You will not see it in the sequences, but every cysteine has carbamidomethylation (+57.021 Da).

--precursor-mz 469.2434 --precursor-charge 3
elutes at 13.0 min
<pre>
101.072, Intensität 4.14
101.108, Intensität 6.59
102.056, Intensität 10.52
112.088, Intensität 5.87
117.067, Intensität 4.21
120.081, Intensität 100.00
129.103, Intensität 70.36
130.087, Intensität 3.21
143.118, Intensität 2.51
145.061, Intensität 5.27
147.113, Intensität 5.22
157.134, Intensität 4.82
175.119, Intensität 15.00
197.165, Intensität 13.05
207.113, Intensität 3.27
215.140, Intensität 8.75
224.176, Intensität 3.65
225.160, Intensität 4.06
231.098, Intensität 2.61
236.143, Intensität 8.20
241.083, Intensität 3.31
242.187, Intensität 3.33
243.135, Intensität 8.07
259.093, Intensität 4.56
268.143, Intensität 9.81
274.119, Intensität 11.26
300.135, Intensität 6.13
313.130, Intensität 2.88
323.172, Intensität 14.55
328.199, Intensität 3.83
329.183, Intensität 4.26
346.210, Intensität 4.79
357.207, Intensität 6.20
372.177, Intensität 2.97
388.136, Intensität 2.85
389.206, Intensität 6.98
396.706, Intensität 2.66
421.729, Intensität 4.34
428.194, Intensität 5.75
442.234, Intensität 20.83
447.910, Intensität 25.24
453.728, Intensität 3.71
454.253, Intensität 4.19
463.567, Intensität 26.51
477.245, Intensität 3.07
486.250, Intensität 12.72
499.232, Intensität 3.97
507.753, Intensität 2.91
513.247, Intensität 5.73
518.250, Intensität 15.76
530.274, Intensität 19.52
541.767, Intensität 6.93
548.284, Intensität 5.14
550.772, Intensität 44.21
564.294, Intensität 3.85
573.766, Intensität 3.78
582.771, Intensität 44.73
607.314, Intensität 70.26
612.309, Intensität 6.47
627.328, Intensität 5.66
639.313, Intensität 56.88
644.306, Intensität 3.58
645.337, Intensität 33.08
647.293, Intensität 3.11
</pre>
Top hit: KLEEELEGM(+15.99)RR 99%
Modified residues: oxidation on M9
Molecular formula: C57H100N18O21S
Monoisotopic mass: 1404.7031 Da
Precursor error: +3.7 ppm
Matched intensity: 48%
Cleavages seen: 7 of 10
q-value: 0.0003
Protein match: Desmoplakin (DSP, P15924)
Position in protein: 1593-1603
Precursor neutral mass: 1404.708 Da
Stretches of unproven order: L6-E7, G8-R10
Annotation: [(607.314, "y10-CH4SO(2+)"), (639.313, "y10(2+)"), (582.771, "y9(2+)"), (550.772, "y9-CH4SO(2+)"), (463.567, "p-NH3(3+)"), (447.910, "p-CH4SO(3+)"), (518.250, "y8(2+)"), (175.119, "y1"), (486.250, "y8-CH4SO(2+)"), (102.056, "imm E"), (268.143, "y4(2+)"), (236.143, "y4-CH4SO(2+)"), (389.206, "y6(2+)"), (101.108, "a1"), (357.207, "y6-CH4SO(2+)"), (112.088, "imm R-NH3"), (421.729, "y7-CH4SO(2+)"), (225.160, "b2-NH3"), (573.766, "y9-H2O(2+)"), (453.728, "y7(2+)"), (224.176, "b2-H2O"), (242.187, "b2"), (647.293, "y5-NH3"), (372.177, "int. LEE"), (388.136, "int. EEE")]

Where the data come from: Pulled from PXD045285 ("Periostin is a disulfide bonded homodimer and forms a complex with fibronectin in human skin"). Species: Homo sapiens. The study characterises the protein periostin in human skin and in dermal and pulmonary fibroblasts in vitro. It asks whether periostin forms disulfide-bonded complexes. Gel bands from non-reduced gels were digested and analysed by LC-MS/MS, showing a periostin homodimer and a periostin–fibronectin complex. Sample conditions: material: skin; fraction: upper gel band. The proteins had been digested by trypsin. Mass spectrometer Orbitrap Eclipse, fragmentation HCD.